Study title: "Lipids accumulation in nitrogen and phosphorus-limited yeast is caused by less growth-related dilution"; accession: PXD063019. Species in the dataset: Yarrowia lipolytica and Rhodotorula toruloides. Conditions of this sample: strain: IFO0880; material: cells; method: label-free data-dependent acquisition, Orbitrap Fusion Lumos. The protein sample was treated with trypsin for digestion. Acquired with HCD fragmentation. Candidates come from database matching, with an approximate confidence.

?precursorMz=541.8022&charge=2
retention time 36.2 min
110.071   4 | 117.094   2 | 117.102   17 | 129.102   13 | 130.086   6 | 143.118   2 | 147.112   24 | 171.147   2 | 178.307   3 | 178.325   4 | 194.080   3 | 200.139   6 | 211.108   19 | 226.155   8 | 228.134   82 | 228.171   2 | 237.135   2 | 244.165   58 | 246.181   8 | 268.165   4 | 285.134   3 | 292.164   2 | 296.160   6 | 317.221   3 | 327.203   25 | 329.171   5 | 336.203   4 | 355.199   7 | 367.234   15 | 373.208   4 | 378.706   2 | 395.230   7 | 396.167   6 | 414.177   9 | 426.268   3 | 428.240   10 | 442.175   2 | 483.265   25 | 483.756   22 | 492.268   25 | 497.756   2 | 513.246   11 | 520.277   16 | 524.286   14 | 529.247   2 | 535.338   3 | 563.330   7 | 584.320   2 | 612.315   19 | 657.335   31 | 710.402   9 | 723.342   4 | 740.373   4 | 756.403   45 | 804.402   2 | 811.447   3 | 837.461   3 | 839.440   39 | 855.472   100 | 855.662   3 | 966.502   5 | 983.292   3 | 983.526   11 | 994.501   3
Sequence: VQVVHFEPK, 99%
Mods: none; Calculated mass: 1081.5920 Da; Mass error: -2.0 ppm; Backbone bonds with an ion: 8 of 8; Observed mass: 1081.590 Da
Marked peaks: 110.071 (H immonium); 129.102 (y1-H2O); 130.086 (y1-NH3); 147.112 (y1); 200.139 (a2); 211.108 (b2-NH3); 226.155 (y2-H2O); 228.134 (b2); 237.135 (internal-VH); 244.165 (y2); 285.134 (internal-HF); 327.203 (b3); 329.171 (y5++); 336.203 (internal-VVH); 355.199 (y3-H2O); 373.208 (y3); 378.706 (y6++); 396.167 (internal-HFE-H2O); 414.177 (internal-HFE); 426.268 (b4); 428.240 (y7++); 483.265 (y8-H2O++); 483.756 (y8-NH3++); 492.268 (y8++); 513.246 (internal-VHFE); 520.277 (y4); 535.338 (a5); 563.330 (b5); 657.335 (y5); 710.402 (b6); 756.403 (y6); 811.447 (a7); 837.461 (y7-H2O); 839.440 (b7); 855.472 (y7); 966.502 (y8-NH3); 983.526 (y8)